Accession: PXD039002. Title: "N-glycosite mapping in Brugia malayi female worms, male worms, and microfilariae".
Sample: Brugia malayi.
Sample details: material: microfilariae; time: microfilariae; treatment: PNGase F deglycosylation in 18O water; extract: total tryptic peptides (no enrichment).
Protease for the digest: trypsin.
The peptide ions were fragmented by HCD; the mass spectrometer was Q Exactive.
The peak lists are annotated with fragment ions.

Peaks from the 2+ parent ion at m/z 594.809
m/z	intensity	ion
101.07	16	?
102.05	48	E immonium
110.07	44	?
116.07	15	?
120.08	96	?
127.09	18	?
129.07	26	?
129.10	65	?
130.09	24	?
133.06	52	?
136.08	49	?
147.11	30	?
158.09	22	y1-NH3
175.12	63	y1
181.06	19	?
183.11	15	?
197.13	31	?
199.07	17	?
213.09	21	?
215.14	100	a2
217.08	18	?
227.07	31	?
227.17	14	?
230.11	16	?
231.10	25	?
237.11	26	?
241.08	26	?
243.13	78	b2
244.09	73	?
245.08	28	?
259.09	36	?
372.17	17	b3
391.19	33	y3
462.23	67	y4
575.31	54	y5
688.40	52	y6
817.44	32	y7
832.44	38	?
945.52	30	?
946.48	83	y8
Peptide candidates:
- LEEELLASER, 99%
Elemental formula: C50H85N13O20 | Intensity explained: 42% | Bond coverage: 7 of 9 | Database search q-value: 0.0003 | Neutral mass: 1187.603 Da